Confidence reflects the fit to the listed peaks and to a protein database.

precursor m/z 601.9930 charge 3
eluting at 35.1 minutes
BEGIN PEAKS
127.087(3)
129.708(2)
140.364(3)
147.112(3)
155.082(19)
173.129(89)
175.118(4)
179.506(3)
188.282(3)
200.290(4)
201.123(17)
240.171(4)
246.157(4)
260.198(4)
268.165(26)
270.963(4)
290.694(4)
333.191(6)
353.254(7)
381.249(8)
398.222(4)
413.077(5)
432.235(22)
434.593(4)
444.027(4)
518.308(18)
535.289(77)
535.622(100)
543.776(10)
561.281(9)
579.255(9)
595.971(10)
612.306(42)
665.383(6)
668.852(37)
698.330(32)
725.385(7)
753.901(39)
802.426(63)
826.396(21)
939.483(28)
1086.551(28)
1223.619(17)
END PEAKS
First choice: SLPGILHFLQHEWAR
How sure: 0.80
Other candidates: SLPGILHFIQHEWAR (confidence 0.20)
Neutral mass: 1802.957 Da
Ion assignments, assuming the first: 175.118 y_1, 246.157 y_2, 432.235 y_3, 561.281 y_4, 698.330 y_5, 826.396 y_6, 939.483 y_7, 1086.551 y_8, 543.776 y_8 2+, 1223.619 y_9, 612.306 y_9 2+, 668.852 y_10 2+, 725.385 y_11 2+, 753.901 y_12 2+, 802.426 y_13 2+, 535.289 y_13 3+, 201.123 b_2, 173.129 a_2, 127.087 int. PG-CO, 155.082 int. PG, 268.165 int. LPG, 381.249 int. LPGI, 518.308 int. PGILH, 535.622 y_13 3+ M+1

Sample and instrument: Taxon: Homo sapiens. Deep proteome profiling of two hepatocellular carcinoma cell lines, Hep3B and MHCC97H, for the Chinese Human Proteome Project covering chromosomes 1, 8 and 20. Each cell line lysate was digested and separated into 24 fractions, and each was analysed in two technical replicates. Sample details: run type: fraction series; strain: MHCC97H; material: cells; health: hepatocellular carcinoma; method: Q Exactive, data-dependent LC-MS/MS; fraction: fraction 21. These are HCD spectra.